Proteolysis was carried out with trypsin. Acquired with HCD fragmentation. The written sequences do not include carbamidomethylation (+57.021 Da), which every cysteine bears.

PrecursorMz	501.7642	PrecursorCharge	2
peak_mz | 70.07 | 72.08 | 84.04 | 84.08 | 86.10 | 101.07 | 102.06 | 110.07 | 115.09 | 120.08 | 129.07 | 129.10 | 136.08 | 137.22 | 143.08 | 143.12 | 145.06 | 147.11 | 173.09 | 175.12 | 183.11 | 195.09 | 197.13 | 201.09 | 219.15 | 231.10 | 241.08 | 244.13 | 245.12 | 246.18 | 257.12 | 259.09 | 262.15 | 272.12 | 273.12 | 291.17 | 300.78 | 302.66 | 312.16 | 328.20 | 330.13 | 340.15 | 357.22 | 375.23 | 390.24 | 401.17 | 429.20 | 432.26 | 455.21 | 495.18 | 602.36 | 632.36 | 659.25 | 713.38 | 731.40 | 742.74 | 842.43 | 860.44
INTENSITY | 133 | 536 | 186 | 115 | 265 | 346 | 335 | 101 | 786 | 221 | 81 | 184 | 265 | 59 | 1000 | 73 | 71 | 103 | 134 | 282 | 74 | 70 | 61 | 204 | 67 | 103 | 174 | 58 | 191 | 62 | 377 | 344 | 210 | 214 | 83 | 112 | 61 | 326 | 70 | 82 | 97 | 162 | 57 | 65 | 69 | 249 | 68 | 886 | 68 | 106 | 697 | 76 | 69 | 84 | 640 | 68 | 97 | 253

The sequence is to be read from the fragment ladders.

In neutral form, the 2+ precursor at m/z 501.7642 has a mass of 1001.514 Da.

y ladder as read from the C-terminus, with water plus a proton (19.018) as the base:
y1 175.12: +156.10 = R
y2 262.15: +87.03 = S
y3 375.23: +113.08 = L/I
y4 432.26: +57.03 = G
y6 602.36: +170.10 = a gap, perhaps A + V, or G + L/I
y7 731.40: +129.04 = E
y8 860.44: +129.04 = E
Difference between MH+ and the last y ion: 142.08 = possibly A + A

Reading the b ions from the N-terminus, with a proton (1.007) as the start:
b2 143.08: +142.07 = possibly A + A
b3 272.12: +129.04 = E
b4 401.17: +129.05 = E

These singly charged ions give only part of the sequence: [142.07 Da]EE[170.10 Da]GLSR. Mass does not tell L from I, so L stands for either.

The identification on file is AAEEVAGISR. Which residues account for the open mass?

142.07 = AA (calculated 142.074)
170.10 = VA (calculated 170.106)
Its calculated mass is 1001.514 Da, and the precursor gives 1001.514.

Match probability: 0.99
Peak identities: 72.08 Imm-V, 84.04 Imm-E-H2O, 86.10 Imm-L/I, 101.07 internal AG-CO, 102.06 Imm-E, 115.09 a2, 129.07 internal AG, 143.08 b2, 173.09 internal AE-CO, 175.12 y1, 201.09 internal AE, 231.10 internal EE-CO, 241.08 internal EE-H2O, 244.13 a3, 245.12 y2-NH3, 259.09 internal EE, 262.15 y2, 272.12 b3, 330.13 internal AEE, 375.23 y3, 401.17 b4, 429.20 internal AEEV, 432.26 y4, 602.36 y6, 731.40 y7, 842.43 y8-H2O, 860.44 y8